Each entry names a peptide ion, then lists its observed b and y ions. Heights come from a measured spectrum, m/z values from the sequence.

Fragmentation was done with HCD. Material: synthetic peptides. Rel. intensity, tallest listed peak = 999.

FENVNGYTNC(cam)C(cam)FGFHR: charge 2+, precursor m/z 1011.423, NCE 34
peak_mz=175.119 abundance=999 ann=y1
peak_mz=277.118 abundance=926 ann=b2
peak_mz=312.178 abundance=329 ann=y2
peak_mz=391.161 abundance=913 ann=b3
peak_mz=459.246 abundance=99 ann=y3
peak_mz=490.230 abundance=75 ann=b4
peak_mz=516.268 abundance=259 ann=y4
peak_mz=663.336 abundance=157 ann=y5
peak_mz=823.367 abundance=158 ann=y6
peak_mz=824.357 abundance=61 ann=b7
peak_mz=983.397 abundance=231 ann=y7
peak_mz=1097.440 abundance=406 ann=y8
peak_mz=1198.488 abundance=699 ann=y9
peak_mz=1199.479 abundance=534 ann=b10
peak_mz=1361.551 abundance=222 ann=y10
peak_mz=1418.573 abundance=592 ann=y11
peak_mz=1532.616 abundance=629 ann=y12
peak_mz=1631.684 abundance=70 ann=y13

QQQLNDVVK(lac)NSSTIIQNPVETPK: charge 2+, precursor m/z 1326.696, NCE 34
peak_mz=244.166 abundance=516 ann=y2
peak_mz=257.124 abundance=327 ann=b2
peak_mz=345.213 abundance=191 ann=y3
peak_mz=385.183 abundance=202 ann=b3
peak_mz=670.377 abundance=999 ann=y6
peak_mz=784.420 abundance=403 ann=y7
peak_mz=826.405 abundance=176 ann=b7
peak_mz=912.479 abundance=227 ann=y8
peak_mz=1025.563 abundance=436 ann=y9
peak_mz=1326.726 abundance=543 ann=y12
peak_mz=1413.758 abundance=215 ann=y13
peak_mz=1727.917 abundance=203 ann=y15

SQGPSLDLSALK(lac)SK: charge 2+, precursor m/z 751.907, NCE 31
peak_mz=147.113 abundance=297 ann=y1
peak_mz=216.098 abundance=999 ann=b2
peak_mz=234.145 abundance=459 ann=y2
peak_mz=273.119 abundance=472 ann=b3
peak_mz=370.172 abundance=23 ann=b4
peak_mz=409.753 abundance=42 ann=y7++
peak_mz=434.261 abundance=340 ann=y3
peak_mz=457.204 abundance=110 ann=b5
peak_mz=547.345 abundance=352 ann=y4
peak_mz=615.851 abundance=463 ann=y11++
peak_mz=618.382 abundance=137 ann=y5
peak_mz=644.361 abundance=174 ann=y12++
peak_mz=685.315 abundance=21 ann=b7
peak_mz=705.414 abundance=897 ann=y6
peak_mz=798.399 abundance=19 ann=b8
peak_mz=818.498 abundance=411 ann=y7
peak_mz=933.525 abundance=875 ann=y8
peak_mz=1046.609 abundance=215 ann=y9
peak_mz=1069.552 abundance=51 ann=b11
peak_mz=1133.641 abundance=230 ann=y10
peak_mz=1230.694 abundance=229 ann=y11
peak_mz=1287.715 abundance=595 ann=y12

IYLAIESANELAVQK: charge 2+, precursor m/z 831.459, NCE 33
peak_mz=147.113 abundance=106 ann=y1
peak_mz=275.171 abundance=178 ann=y2
peak_mz=277.155 abundance=999 ann=b2
peak_mz=374.240 abundance=175 ann=y3
peak_mz=390.239 abundance=423 ann=b3
peak_mz=445.277 abundance=261 ann=y4
peak_mz=461.276 abundance=251 ann=b4
peak_mz=480.261 abundance=37 ann=y9++
peak_mz=558.361 abundance=119 ann=y5
peak_mz=574.360 abundance=15 ann=b5
peak_mz=601.325 abundance=14 ann=y11++
peak_mz=687.404 abundance=48 ann=y6
peak_mz=801.446 abundance=117 ann=y7
peak_mz=872.484 abundance=96 ann=y8
peak_mz=959.516 abundance=300 ann=y9
peak_mz=1088.558 abundance=429 ann=y10
peak_mz=1104.557 abundance=32 ann=b10
peak_mz=1201.642 abundance=230 ann=y11
peak_mz=1272.679 abundance=231 ann=y12
peak_mz=1385.763 abundance=101 ann=y13
peak_mz=1387.747 abundance=14 ann=b13

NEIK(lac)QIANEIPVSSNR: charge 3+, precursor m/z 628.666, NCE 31
peak_mz=175.119 abundance=221 ann=y1
peak_mz=244.093 abundance=159 ann=b2
peak_mz=289.162 abundance=14 ann=y2
peak_mz=330.177 abundance=202 ann=y6++
peak_mz=343.179 abundance=33 ann=b5++
peak_mz=357.177 abundance=80 ann=b3
peak_mz=376.194 abundance=8 ann=y3
peak_mz=399.721 abundance=8 ann=b6++
peak_mz=435.240 abundance=38 ann=b7++
peak_mz=463.226 abundance=155 ann=y4
peak_mz=508.262 abundance=22 ann=y9++
peak_mz=556.783 abundance=40 ann=b9++
peak_mz=557.293 abundance=148 ann=b4
peak_mz=562.294 abundance=54 ann=y5
peak_mz=613.325 abundance=21 ann=b10++
peak_mz=659.347 abundance=999 ann=y6
peak_mz=685.352 abundance=101 ann=b5
peak_mz=711.385 abundance=18 ann=b12++
peak_mz=772.431 abundance=158 ann=y7
peak_mz=798.436 abundance=114 ann=b6
peak_mz=855.439 abundance=4 ann=b15++
peak_mz=869.473 abundance=75 ann=b7
peak_mz=885.473 abundance=30 ann=y15++
peak_mz=901.474 abundance=37 ann=y8
peak_mz=983.516 abundance=61 ann=b8
peak_mz=1015.517 abundance=15 ann=y9
peak_mz=1086.554 abundance=8 ann=y10
peak_mz=1112.558 abundance=52 ann=b9